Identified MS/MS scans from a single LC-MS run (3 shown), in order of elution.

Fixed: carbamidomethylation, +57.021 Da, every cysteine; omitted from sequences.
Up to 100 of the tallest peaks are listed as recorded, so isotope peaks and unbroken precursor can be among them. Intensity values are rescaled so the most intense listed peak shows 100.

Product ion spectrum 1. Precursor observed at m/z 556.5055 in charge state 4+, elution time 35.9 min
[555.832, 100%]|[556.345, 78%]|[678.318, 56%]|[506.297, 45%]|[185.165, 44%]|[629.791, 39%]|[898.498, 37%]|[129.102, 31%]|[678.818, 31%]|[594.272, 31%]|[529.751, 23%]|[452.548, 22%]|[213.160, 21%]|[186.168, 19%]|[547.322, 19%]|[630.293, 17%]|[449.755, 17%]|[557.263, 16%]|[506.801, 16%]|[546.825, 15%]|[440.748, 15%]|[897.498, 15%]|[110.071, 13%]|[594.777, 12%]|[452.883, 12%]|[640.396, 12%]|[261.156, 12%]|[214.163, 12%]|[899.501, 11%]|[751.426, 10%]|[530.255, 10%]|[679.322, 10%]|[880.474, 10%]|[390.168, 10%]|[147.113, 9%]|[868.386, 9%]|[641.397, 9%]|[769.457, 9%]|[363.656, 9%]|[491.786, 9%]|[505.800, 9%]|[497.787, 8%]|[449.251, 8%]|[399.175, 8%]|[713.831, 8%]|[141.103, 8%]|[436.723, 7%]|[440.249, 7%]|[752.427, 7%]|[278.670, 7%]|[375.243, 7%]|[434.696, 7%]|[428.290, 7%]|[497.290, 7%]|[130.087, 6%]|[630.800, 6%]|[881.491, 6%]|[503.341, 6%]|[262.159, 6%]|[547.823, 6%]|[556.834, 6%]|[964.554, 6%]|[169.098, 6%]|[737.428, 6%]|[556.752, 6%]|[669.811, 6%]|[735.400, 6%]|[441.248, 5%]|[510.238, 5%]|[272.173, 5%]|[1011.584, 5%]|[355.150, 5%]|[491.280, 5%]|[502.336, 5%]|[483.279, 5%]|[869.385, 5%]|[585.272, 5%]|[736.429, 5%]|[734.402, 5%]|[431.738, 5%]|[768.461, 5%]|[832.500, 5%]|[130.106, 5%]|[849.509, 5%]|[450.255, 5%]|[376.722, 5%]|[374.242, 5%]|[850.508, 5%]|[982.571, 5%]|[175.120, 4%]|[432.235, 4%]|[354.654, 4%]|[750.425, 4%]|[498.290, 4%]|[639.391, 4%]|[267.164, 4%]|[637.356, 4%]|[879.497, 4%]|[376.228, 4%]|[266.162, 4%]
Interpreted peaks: y1 (175.12); y2 (272.17); y4++ (278.67); y8++ (436.72); y10++ (529.75); y11++ (594.27); y12++ (629.79); y13++ (678.32); y13+++ (452.55); y14++ (713.83); b4 (510.24); b6++ (363.66); b7++ (399.18); b8 (868.39); b8++ (434.70); y11-H2O++ (585.27); y13-NH3++ (669.81); b6-H2O++ (354.65); b6-NH3++ (355.15); b7-H2O++ (390.17); H immonium (110.07); y13+++ isotope (452.88); y10++ isotope (530.26); y11++ isotope (594.78); y12++ isotope (630.29); y12++ 2nd isotope (630.80); y13++ isotope (678.82); y13++ 2nd isotope (679.32); b8 isotope (869.39)
Peptide candidates:
#1 KDEHESAAPAEGEGGSDRQPR	0.99
Error: -0.9 ppm
Protein: Telomeric repeat-binding factor 2 (Terf2, O35144)
Order not shown by the fragments: K1-H4, E5-S6, G12-E13, G14-D17, R18-Q19

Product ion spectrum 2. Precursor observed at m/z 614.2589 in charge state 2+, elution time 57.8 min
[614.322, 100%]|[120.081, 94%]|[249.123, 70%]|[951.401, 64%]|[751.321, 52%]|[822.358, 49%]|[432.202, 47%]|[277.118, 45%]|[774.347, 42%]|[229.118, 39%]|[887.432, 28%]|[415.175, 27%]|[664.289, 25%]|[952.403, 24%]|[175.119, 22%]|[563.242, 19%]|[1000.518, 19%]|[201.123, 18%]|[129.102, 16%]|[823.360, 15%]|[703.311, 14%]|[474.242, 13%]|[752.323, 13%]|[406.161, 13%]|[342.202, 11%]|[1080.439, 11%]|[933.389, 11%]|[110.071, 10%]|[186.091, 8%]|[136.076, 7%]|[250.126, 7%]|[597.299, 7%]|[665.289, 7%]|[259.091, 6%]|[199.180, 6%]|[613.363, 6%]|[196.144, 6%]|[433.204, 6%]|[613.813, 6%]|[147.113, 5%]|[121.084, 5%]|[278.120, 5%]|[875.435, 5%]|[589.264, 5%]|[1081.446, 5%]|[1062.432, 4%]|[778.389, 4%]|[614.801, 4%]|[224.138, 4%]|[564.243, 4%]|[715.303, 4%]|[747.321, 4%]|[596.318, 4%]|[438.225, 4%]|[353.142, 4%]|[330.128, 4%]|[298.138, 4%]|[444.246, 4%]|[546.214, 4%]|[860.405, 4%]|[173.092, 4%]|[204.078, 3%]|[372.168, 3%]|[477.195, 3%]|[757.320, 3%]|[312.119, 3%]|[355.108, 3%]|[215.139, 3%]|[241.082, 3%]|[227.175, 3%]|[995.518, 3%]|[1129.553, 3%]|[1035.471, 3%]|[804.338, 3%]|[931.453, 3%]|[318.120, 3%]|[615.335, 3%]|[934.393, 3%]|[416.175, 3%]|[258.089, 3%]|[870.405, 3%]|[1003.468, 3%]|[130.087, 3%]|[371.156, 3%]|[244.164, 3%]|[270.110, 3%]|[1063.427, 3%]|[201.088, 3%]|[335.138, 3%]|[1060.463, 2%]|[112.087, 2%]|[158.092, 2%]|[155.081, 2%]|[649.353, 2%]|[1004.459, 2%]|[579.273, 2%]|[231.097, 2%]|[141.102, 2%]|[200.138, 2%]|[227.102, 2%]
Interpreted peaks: y1 (175.12); y3 (432.20); y4 (563.24); y5 (664.29); y6 (751.32); y7 (822.36); y8 (951.40); y9 (1080.44); b2 (277.12); b3 (406.16); b4 (477.20); y1-NH3 (158.09); y2-NH3 (318.12); y3-NH3 (415.18); y8-H2O (933.39); y9-H2O (1062.43); b5-H2O (546.21); a2 (249.12); EA-CO internal (173.09); EA internal (201.09); EE-CO internal (231.10); EE-H2O internal (241.08); PC internal (258.09); EE internal (259.09); EEA-H2O internal (312.12); EEA internal (330.13); R-NH3 immonium (112.09); F immonium (120.08); F immonium isotope (121.08); a2 isotope (250.13); b2 isotope (278.12); y3-NH3 isotope (416.18); y3 isotope (433.20); y4 isotope (564.24); y5 isotope (665.29); y6 isotope (752.32); y7 isotope (823.36); y8-H2O isotope (934.39); y8 isotope (952.40); y9-H2O isotope (1063.43); y9 isotope (1081.45)
Peptide candidates:
#1 FEEASTMPCR	0.99
Error: -2.2 ppm
Protein: Transducin beta-like protein 2 (Tbl2, Q9R099)
Order not shown by the fragments: P8-C9
Probably mixed in: VEIIANDQGNR/2 at m/z 614.82, with b2 (229.12); b3 (342.20); y4 (474.24); y5 (589.26); y6 (703.31); y7 (774.35); y8 (887.43); y9 (1000.52); y10 (1129.55)

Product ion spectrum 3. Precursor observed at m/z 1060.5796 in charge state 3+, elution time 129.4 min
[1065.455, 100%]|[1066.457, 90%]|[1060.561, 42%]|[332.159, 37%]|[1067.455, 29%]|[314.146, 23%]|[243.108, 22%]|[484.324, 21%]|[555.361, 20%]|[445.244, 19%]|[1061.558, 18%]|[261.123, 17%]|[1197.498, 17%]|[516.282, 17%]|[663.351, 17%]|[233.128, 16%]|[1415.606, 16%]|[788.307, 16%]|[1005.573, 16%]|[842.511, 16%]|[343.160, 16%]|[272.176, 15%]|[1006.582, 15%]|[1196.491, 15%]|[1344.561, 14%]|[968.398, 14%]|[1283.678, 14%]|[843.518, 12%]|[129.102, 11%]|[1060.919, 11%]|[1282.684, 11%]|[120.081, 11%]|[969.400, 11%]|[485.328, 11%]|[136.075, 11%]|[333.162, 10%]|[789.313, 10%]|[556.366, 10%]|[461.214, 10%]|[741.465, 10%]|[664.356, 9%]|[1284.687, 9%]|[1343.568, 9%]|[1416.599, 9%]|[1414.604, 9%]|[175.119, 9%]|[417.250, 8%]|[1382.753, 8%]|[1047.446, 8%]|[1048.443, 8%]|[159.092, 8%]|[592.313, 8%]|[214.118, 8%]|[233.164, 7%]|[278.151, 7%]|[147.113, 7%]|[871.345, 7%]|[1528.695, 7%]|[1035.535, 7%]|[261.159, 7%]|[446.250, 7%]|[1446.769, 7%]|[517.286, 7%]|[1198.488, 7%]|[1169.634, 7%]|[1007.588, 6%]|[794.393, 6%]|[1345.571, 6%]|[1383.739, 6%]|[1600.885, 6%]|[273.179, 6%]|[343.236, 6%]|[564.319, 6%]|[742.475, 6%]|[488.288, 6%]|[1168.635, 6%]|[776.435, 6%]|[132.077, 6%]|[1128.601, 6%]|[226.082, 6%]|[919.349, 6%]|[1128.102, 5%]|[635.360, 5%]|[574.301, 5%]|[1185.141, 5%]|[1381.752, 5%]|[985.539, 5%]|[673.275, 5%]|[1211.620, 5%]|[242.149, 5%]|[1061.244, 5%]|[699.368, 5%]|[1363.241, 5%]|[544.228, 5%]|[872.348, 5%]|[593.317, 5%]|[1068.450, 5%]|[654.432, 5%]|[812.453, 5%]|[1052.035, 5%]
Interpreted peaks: y1 (147.11); y9 (1035.54); y14 (1600.89); y21++ (1128.10); b2 (214.12); b3 (343.16); b6 (699.37); b7 (812.45); y1-H2O (129.10); F immonium (120.08); y21++ isotope (1128.60)
Peptide candidates:
#1 VNEIKDILAQSPAAEPLKNIGILFEEAEK	0.90
Error: +1.4 ppm
Protein: Laminin subunit beta-1 (Lamb1, P02469)
Order not shown by the fragments: V1-N2, I4-D6, A9-E15, P16-I20, G21-E28
Probably mixed in: LFPYALAFMPPGYEEDMK/2 at m/z 1060.00, with b2 (261.16); y2 (278.15); b5 (592.31); b7 (776.44); y7 (871.35); y8 (968.40); y9 (1065.46); y10 (1196.49); y11 (1343.57); y12 (1414.60)

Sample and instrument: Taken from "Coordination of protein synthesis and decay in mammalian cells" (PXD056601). The sample was prepared from Mus musculus. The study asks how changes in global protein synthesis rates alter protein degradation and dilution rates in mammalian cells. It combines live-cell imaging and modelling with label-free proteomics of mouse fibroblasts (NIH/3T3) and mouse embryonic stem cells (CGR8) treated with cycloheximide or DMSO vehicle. The digesting enzyme was trypsin. Instrument: Orbitrap Exploris 480; fragmentation: HCD.